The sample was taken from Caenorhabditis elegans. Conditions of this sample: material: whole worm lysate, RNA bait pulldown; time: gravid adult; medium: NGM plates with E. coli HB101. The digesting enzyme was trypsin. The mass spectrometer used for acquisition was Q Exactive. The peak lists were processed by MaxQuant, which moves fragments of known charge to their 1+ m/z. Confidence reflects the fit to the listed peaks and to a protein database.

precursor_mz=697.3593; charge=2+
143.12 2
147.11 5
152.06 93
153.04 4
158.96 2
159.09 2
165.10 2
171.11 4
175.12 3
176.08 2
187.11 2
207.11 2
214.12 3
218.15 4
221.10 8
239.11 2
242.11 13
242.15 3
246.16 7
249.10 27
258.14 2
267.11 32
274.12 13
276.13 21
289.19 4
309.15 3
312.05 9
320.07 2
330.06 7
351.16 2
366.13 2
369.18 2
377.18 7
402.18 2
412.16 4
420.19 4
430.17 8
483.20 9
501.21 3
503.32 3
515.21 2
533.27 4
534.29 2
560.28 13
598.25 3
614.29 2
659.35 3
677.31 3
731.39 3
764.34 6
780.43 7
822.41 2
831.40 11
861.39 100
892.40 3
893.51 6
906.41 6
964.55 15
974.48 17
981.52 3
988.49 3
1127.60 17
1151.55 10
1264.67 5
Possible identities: {"EHYALYNTLAAK": "99%"}
Precursor mass error: +0.2 ppm; Explained intensity: 27%; Bonds covered: 9 of 11; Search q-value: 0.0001; Protein: U3 small nucleolar ribonucleoprotein protein imp3 (C48B6.2, O01513); Residues: 42-53; Observed mass: 1392.704 Da
Fragment annotation:
147.11: y(1)
218.15: y(2)
239.11: a(2)
249.10: b(2)-H2O
267.11: b(2)
289.19: y(3)
402.18: a(3)
412.16: b(3)-H2O
430.17: b(3)
483.20: b(4)-H2O
501.21: b(4)
503.32: y(5)
614.29: b(5)
780.43: y(7)
893.51: y(8)
964.55: y(9)
1127.60: y(10)
1264.67: y(11)